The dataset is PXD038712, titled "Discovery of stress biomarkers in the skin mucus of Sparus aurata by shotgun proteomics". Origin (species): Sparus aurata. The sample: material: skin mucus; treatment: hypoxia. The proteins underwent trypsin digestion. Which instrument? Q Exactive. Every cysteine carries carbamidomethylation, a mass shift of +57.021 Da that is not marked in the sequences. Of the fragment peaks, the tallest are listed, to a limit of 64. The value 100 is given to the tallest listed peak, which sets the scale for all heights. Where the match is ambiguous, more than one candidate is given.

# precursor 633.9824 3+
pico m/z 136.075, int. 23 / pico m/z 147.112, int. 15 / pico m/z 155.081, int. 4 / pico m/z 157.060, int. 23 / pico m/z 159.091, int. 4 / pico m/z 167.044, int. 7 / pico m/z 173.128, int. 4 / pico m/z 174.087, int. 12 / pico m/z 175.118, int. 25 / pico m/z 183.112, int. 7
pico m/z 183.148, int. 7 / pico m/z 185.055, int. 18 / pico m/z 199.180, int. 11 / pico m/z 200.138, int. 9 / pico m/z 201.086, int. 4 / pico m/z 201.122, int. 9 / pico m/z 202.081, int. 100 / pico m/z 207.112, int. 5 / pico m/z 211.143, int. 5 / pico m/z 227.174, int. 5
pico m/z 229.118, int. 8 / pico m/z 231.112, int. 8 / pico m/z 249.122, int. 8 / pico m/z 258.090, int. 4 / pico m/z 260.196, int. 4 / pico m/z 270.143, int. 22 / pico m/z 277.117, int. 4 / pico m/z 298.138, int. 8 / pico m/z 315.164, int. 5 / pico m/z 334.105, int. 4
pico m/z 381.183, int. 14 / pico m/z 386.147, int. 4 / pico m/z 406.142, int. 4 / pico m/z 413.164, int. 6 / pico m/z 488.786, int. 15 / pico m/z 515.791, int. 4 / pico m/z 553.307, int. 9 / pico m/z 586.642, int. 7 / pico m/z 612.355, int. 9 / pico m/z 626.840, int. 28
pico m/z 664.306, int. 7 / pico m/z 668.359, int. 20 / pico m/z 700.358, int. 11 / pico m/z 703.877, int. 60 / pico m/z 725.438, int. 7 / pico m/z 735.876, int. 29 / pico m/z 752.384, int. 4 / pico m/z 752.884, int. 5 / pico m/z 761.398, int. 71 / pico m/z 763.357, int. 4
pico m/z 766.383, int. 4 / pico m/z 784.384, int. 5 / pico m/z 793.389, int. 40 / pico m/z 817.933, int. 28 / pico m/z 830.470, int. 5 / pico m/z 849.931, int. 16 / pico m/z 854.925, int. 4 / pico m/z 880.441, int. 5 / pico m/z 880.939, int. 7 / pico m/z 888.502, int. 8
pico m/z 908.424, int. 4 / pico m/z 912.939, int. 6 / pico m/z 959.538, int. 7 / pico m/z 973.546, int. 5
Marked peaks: 175.118: y1, 488.786: y8(2+), 553.307: y9(2+), 626.840: y10(2+), 700.358: y11(2+), 735.876: y12(2+), 793.389: y13(2+), 849.931: y14(2+), 202.081: b2, 315.164: b3, 612.355: y5-NH3, 725.438: y6-NH3, 888.502: y7-NH3, 959.538: y8-NH3, 668.359: y11-CH4SO(2+), 703.877: y12-CH4SO(2+), 784.384: y13-H2O(2+), 817.933: y14-CH4SO(2+), 185.055: b2-NH3, 298.138: b3-NH3, 413.164: b4-NH3, 174.087: a2, 201.086: int EA, 201.122: int ID-CO, 229.118: int ID, 249.122: int FE-CO, 277.117: int FE, 334.105: int DAM[Oxidation], 136.075: imm Y
What it could be:
- SNIDAM[Oxidation]FEAYIANLRR	firm, 99%
Elemental formula: C82H130N24O26S
Calculated mass: 1898.9309 Da
Mass error: -2.9 ppm
Intensity explained: 63%
Protein match: Keratin 5 (LOC115584555, A0A671UA90)
Position in protein: 201-216
Measured neutral mass: 1898.925 Da